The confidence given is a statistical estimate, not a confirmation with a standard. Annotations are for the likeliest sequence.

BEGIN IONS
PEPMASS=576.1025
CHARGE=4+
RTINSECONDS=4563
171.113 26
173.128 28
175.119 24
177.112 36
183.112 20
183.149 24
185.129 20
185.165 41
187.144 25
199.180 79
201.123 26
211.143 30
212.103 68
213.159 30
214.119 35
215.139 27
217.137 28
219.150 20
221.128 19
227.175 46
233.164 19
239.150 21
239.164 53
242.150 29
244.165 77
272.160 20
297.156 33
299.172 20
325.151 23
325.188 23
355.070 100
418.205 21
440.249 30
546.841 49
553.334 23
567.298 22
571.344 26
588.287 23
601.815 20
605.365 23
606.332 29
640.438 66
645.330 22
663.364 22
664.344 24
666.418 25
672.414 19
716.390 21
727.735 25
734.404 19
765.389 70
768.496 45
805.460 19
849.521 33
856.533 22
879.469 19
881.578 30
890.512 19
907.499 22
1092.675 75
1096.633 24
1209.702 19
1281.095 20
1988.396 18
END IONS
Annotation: y(2) 244.165, y(6) 640.438, y(7) 768.496, y(8) 881.578, y(10) 1092.675, y(10)(2+) 546.841, b(2) 227.175, b(6) 571.344, b(12) 1096.633, b(6)-H2O 553.334, b(7)-H2O 666.418, a(2) 199.180, int. GGV 214.119, int. QAV 299.172, int. LPN 325.188
Plausible peptides:
#1 LLSGVTIAQGGVLPNIQAVLLPK	fairly high, 90%
Mods: none
Chemical formula: C106H185N27O29
Precursor mass error: -1.0 ppm
Explained intensity: 32%
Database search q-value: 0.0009
Measured neutral mass: 2300.381 Da

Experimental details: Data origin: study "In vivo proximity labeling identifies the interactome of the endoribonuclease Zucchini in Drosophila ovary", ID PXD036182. The sample derives from Drosophila melanogaster. Conditions of this sample: material: ovary; genotype: transgenic Zucchini-TurboID; treatment: bait: Zucchini-TurboID; extract: streptavidin-enriched biotinylated peptides. Protein cleavage by trypsin. MS instrument: Orbitrap Eclipse | fragmentation: HCD.